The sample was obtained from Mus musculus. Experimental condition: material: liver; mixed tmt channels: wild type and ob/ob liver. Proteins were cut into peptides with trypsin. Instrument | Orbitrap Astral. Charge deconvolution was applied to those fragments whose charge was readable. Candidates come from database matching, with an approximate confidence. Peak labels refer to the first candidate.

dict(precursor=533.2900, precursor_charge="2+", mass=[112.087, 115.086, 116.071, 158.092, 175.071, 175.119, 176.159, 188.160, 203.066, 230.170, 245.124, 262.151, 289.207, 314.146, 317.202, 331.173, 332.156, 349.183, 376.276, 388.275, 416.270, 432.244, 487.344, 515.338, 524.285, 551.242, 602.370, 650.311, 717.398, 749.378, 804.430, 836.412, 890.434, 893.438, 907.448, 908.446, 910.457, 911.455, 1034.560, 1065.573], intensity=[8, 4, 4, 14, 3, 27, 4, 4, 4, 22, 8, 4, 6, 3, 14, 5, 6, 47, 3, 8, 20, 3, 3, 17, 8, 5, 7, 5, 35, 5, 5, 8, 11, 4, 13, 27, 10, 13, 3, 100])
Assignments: 112.087 = Imm-R-NH3; 158.092 = y1-NH3; 175.071 = internal SS; 175.119 = y1; 203.066 = internal SN(+0.98); 230.170 = intact tag; 245.124 = y2-NH3; 262.151 = y2; 289.207 = a1; 317.202 = b1; 331.173 = y3-H2O; 332.156 = y3-NH3; 349.183 = y3; 388.275 = a2; 416.270 = b2; 487.344 = a3; 515.338 = b3; 524.285 = precursor-H2O²⁺; 551.242 = y5; 602.370 = b4; 650.311 = y6; 717.398 = b5; 749.378 = y7; 804.430 = b6; 1065.573 = precursor
Putative peptide: (+229.16)-SVVSN(+0.98)SSR 99%
Modified residues: a TMT 6/10/11-plex tag on the N-terminus and deamidation on N5 | Chemical formula: C40[13C]4H77N12[15N]O17 | Calculated mass: 1064.5665 Da | Share of listed intensity explained: 78% | Precursor neutral mass: 1064.565 Da | Order taken from the database: none